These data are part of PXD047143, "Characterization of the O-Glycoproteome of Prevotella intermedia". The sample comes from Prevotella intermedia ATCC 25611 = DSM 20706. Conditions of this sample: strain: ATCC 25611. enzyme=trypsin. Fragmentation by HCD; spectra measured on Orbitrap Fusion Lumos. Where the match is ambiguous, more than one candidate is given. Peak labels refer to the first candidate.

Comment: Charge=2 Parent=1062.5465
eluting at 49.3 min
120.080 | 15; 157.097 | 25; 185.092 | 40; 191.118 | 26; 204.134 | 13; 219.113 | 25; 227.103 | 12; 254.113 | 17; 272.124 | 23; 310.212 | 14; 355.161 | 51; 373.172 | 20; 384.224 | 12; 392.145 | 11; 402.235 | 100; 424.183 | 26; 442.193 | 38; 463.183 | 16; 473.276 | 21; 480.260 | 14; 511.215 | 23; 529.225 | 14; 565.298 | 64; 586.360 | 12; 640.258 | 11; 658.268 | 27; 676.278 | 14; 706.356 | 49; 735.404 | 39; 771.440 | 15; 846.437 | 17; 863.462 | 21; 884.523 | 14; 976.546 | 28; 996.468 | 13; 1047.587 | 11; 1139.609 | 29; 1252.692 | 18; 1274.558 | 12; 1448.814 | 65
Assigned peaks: 157.10 a2 | 185.09 b2 | 204.13 y2 | 227.10 EP internal | 254.11 b3-H2O | 272.12 b3 | 310.21 PVL internal | 355.16 b4-H2O | 373.17 b4 | 384.22 y4-H2O | 402.24 y4 | 442.19 b5-H2O | 473.28 PVLY internal | 529.23 b6-H2O | 565.30 y5 | 586.36 PVLYI internal | 658.27 b7-H2O | 676.28 b7 | 735.40 y7 | 846.44 y8-NH3 | 863.46 y8 | 976.55 y9 | 1139.61 y10 | 1252.69 y11 | 1448.81 y13
Shortlist: {"(+26)-SASTSSEPVLYIQGIYPTGK": "strong"}
Mods: an acetaldehyde adduct on the N-terminus
Neutral mass: 2123.078 Da
Residues whose order the peaks leave open: S1-A2, S5-E7, P8-V9, G14-I15, P17-T18, G19-K20